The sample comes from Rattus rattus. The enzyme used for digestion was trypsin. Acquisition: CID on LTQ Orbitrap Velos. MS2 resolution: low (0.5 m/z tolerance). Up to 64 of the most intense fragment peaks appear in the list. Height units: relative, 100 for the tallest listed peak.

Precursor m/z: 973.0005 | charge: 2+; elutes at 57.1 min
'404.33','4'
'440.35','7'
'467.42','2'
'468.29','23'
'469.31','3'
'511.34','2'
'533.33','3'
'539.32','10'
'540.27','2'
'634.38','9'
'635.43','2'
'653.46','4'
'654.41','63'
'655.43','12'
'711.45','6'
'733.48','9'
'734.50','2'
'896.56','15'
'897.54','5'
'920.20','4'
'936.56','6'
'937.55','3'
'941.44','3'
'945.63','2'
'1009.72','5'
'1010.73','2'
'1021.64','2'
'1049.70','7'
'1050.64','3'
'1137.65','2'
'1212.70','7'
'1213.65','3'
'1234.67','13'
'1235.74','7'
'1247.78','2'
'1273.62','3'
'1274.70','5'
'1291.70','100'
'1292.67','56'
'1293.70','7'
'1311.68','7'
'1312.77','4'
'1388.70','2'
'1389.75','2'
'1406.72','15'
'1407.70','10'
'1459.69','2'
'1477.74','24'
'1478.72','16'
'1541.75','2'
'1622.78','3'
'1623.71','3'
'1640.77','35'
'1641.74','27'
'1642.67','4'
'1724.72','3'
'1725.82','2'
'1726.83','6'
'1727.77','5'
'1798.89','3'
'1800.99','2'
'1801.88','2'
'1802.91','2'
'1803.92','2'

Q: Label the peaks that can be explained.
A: [(404.33, "y3"), (533.33, "y4"), (634.38, "y5"), (733.48, "y6"), (896.56, "y7"), (1009.72, "y8"), (1137.65, "y9"), (1234.67, "y10"), (1291.70, "y11"), (1406.72, "y12"), (1477.74, "y13"), (468.29, "b1"), (539.32, "b2"), (654.41, "b3"), (711.45, "b4"), (936.56, "b6"), (1049.70, "b7"), (1212.70, "b8"), (1311.68, "b9"), (1541.75, "b11"), (1273.62, "y11-H2O"), (1274.70, "y11-NH3"), (1388.70, "y12-H2O"), (1389.75, "y12-NH3"), (1459.69, "y13-H2O"), (440.35, "a1"), (511.34, "a2"), (1021.64, "a7"), (469.31, "b1 M+1"), (540.27, "b2 M+1"), (635.43, "y5 M+1"), (655.43, "b3 M+1"), (734.50, "y6 M+1"), (897.54, "y7 M+1"), (937.55, "b6 M+1"), (1010.73, "y8 M+1"), (1050.64, "b7 M+1"), (1213.65, "b8 M+1"), (1235.74, "y10 M+1"), (1292.67, "y11 M+1"), (1312.77, "b9 M+1"), (1407.70, "y12 M+1"), (1478.72, "y13 M+1")]

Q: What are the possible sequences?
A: (+304.21)-YADGPQLYVTEQTR
Probability: 99%

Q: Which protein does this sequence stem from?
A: Engulfment and cell motility 2 (Elmo2, A0A8I6G6K9, Rattus norvegicus), residues 67 to 80.

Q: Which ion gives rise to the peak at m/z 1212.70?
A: What appears at m/z 1212.70 is b8, namely the first 8 residues (YADGPQLY), charge 1+.

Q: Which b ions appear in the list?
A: b1, b2, b3, b4, b6, b7, b8, b9 and b11.